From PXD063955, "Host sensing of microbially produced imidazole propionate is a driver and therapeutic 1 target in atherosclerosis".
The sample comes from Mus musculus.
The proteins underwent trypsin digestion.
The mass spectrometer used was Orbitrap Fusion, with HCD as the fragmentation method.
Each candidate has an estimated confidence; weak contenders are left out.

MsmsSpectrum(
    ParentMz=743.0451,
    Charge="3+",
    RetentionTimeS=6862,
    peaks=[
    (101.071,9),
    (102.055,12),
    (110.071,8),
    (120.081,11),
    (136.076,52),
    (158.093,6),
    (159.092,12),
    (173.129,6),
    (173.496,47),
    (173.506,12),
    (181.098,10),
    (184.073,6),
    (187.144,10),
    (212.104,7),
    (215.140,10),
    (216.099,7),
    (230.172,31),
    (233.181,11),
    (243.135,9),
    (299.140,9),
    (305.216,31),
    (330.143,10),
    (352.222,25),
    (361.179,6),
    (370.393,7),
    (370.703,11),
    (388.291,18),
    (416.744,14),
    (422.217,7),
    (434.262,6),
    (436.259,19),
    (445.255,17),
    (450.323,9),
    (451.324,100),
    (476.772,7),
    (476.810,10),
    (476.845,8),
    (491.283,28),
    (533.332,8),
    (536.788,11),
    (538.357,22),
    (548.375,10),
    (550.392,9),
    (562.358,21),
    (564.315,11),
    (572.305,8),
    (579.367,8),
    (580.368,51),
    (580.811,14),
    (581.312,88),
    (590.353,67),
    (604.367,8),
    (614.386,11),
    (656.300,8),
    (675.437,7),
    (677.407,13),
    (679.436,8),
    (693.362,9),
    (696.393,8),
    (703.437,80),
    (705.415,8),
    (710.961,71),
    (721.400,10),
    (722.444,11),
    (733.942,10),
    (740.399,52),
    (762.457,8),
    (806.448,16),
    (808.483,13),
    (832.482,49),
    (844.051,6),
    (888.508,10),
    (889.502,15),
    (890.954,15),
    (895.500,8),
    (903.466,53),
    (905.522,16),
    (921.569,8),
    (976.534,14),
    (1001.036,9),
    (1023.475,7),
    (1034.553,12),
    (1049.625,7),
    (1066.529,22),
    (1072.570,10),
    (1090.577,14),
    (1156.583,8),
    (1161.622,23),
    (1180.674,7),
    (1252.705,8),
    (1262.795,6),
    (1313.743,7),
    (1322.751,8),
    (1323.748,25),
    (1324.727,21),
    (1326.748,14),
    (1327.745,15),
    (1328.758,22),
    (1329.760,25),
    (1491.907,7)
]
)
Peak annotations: 102.055 -> immonium E; 136.076 -> immonium Y; 305.216 -> tag ion; 330.143 -> int(GSNA); 370.703 -> y3 2+; 451.324 -> y1; 491.283 -> b2; 562.358 -> a3; 580.368 -> y2; 590.353 -> b3; 675.437 -> a4; 703.437 -> b4; 740.399 -> y3; 832.482 -> b5; 889.502 -> b6; 903.466 -> y4; 976.534 -> b7; 1066.529 -> y5; 1072.570 -> b8-H2O; 1090.577 -> b8; 1161.622 -> b9
Shortlist:
1. [TMTpro]-GEVLEGSNAYYC[Carbamidomethyl]EK[TMTpro] [99%]
Modifications: a TMTpro tag on the N-terminus, carbamidomethylation on C12 and a TMTpro tag on K14
Elemental formula: C85[13C]14H153N19[15N]4O32S
Calculated monoisotopic mass: 2226.1124 Da
Precursor error: +0.5 ppm
Explained intensity: 41%
From protein: Ubiquitin carboxyl-terminal hydrolase 24 (Usp24, B1AY13)
Taxon: Mus musculus
Precursor neutral mass: 2226.113 Da
Residues whose order the peaks leave open: G1-E2